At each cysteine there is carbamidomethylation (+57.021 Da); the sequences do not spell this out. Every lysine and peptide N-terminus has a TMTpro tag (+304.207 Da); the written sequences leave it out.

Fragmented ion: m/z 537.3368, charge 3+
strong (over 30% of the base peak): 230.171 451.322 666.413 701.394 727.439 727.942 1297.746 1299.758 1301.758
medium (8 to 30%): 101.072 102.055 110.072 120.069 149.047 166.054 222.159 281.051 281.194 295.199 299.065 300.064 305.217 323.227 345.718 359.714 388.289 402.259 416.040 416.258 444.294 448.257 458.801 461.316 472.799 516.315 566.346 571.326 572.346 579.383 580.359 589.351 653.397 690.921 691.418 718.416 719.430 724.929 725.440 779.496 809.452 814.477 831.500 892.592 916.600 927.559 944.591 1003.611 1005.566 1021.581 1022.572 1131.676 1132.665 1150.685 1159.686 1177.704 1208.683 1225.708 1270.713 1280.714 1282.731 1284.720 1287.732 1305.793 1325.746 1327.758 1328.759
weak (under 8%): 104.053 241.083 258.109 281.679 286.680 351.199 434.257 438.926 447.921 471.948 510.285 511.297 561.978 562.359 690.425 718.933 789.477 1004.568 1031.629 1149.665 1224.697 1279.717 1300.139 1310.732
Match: RQELLSQK (confidence 99%)
Modifications: only the fixed ones
Theoretical neutral mass: 1608.9808 Da
Precursor mass error: +4.8 ppm
Explained intensity: 31%
Backbone bonds with an ion: 6 of 7
Measured neutral mass: 1608.989 Da
Order not shown by the fragments: Q2-E3
Explained peaks:
* 701.394 = b3-NH3
* 451.322 = y1
* 666.413 = y3
* 359.714 = b3 2+
* 814.477 = b4-NH3
* 718.416 = b3
* 305.217 = cleaved tag
* 572.346 = b2-NH3
* 102.055 = imm. E
* 916.600 = a5
* 831.500 = b4
* 516.315 = b6 2+
* 1159.686 = b7
* 416.258 = b4 2+
* 1132.665 = y7-NH3
* 566.346 = y7-H2O 2+
* 779.496 = y4
* 472.799 = b5 2+
* 944.591 = b5
* 461.316 = b1
* 1003.611 = y6-H2O
* 101.072 = imm. Q
* 927.559 = b5-NH3
* 1131.676 = y7-H2O
* 892.592 = y5
* 579.383 = y2
* 1031.629 = b6
* 562.359 = y2-NH3
* 1149.665 = y7
* 690.425 = a3
* 281.679 = y2-NH3 2+
* 286.680 = b2-NH3 2+
* 351.199 = b3-NH3 2+

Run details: Sample organism: Mus musculus. Conditions of this sample: material: medial prefrontal cortex. Protease: trypsin. The mass spectrometer used for acquisition was Orbitrap Fusion Lumos.